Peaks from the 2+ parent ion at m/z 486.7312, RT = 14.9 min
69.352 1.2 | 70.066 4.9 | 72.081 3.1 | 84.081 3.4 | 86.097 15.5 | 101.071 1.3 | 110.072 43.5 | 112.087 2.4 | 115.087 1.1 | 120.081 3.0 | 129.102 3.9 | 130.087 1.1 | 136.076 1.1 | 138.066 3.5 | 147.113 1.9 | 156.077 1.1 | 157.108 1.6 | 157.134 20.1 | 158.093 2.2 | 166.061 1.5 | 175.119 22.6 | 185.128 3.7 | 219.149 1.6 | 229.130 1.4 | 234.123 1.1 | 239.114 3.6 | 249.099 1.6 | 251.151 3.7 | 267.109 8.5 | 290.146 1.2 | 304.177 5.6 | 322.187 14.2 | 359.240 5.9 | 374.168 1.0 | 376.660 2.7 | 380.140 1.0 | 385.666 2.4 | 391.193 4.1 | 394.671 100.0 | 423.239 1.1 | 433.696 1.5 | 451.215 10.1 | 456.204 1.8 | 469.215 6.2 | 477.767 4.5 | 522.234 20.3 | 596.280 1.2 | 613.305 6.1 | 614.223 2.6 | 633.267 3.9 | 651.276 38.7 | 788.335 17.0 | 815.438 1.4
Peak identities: 175.119 y1; 290.146 y2; 391.193 y3; 522.234 y4; 651.276 y5; 788.335 y6; 394.671 y6^2; 451.215 y7^2; 185.128 b2; 322.187 b3; 157.108 y1-18; 158.093 y1-17; 374.168 y3-17; 633.267 y5-18; 385.666 y6-18^2; 304.177 b3-18; 157.134 a2; 239.114 internal-HE-28; 249.099 internal-HE-18; 251.151 internal-LH; 267.109 internal-HE; 86.097 imm(L/I); 110.072 imm(H); 112.087 imm(R-17)
Peptide call: ALHEMTDR
Probability: 0.99
Alternatives: none
Modified residues: none; Molecular formula: C39H65N13O14S; Calculated monoisotopic mass: 971.4495 Da; Precursor mass error: -1.7 ppm; Matched intensity: 83%; Cleavages seen: 7 of 7

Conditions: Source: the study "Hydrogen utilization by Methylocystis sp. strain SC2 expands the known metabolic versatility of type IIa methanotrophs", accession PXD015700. Sample from Methylocystis hydrogenophila. Sample details: strain: SC2; material: cells. Proteins were digested with trypsin. The mass spectrometer was Q Exactive.